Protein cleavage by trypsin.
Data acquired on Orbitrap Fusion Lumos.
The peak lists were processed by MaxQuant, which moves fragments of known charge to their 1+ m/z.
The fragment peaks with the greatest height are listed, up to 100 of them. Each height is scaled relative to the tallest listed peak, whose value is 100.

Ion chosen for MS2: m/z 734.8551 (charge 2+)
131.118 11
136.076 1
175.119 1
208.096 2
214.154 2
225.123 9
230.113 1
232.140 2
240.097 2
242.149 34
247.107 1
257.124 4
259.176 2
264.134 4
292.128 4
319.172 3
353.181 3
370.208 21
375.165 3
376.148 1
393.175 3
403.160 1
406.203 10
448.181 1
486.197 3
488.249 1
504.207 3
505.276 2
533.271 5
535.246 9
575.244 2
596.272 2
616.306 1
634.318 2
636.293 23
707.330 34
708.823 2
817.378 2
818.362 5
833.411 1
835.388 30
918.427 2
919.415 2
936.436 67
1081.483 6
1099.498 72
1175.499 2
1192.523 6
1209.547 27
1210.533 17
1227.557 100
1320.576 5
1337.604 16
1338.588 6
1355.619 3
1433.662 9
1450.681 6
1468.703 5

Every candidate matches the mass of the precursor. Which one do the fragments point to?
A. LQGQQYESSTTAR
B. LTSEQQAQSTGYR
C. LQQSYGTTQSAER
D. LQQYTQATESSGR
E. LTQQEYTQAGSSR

D = LQQYTQATESSGR. In terms of matched b and y ions, the counts are 4 for A, 2 for B, 6 for C, 17 for D and 3 for E.

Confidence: confident, 99%
Marked peaks:
y11	1227.56
y10	1099.50
y9	936.44
y7	707.33
b2	242.15
y8	835.39
y11-H2O	1209.55
y6	636.29
b3	370.21
y11-NH3	1210.53
y12-H2O	1337.60
y4	406.20
b2-NH3	225.12
y5	535.25
y12-NH3	1338.59
y10-H2O	1081.48
y8-NH3	818.36
b4	533.27
parent	1468.70
int. QY-CO	264.13
int. QY	292.13
int. QQ	257.12
y3	319.17
int. QYT-H2O	375.17
y12	1355.62
int. QYT	393.18
b3-NH3	353.18
y8-H2O	817.38
a4	505.28
y9-H2O	918.43
b5	634.32
a2	214.15
y9-NH3	919.42
y2	232.14
b7	833.41
b5-H2O	616.31
imm. Y	136.08
y1	175.12
int. TQ	230.11